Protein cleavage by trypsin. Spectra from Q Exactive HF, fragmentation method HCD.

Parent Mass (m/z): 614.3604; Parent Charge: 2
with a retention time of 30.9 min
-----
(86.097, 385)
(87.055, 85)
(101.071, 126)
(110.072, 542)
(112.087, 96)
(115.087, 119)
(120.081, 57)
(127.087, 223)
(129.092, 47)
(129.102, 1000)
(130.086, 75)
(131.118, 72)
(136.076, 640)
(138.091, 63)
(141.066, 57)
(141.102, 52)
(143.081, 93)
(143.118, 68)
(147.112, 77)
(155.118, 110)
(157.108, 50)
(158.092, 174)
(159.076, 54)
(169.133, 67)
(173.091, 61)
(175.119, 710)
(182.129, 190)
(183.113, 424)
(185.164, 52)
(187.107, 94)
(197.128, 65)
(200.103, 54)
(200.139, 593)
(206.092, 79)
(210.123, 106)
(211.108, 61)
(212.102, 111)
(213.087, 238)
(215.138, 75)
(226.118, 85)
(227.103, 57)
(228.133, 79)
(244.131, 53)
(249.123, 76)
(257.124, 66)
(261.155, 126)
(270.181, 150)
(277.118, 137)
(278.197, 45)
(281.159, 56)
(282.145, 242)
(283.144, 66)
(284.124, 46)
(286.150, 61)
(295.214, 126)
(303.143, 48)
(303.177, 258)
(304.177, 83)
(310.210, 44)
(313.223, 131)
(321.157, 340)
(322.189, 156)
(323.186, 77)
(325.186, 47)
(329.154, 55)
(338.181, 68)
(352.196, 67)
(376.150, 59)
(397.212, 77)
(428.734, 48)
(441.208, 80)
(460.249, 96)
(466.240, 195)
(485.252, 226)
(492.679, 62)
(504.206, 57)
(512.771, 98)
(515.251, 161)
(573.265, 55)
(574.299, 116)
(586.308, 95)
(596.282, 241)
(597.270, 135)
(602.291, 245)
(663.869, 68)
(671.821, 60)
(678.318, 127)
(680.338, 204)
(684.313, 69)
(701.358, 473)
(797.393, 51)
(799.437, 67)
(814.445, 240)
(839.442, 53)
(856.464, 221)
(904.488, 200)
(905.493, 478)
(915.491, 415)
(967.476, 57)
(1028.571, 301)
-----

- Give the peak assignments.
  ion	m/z
y1 +R	175.119
y3 +AG	303.177
y5 +PD	515.251
y6 +S	602.291
y7 +V	701.358
y8 +I	814.445
y9 +T	915.491
y10 +L	1028.571
b2 +AK	200.139
b3 +L	313.223
y1-18	157.108
y1-17	158.092
y3-17	286.150
b2-18	182.129
b2-17	183.113
b3-18	295.214
PDA internal	284.124
immonium L/I	86.097
immonium R-17	112.087

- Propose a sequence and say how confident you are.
  * AKLTIVSPDAGR, 0.99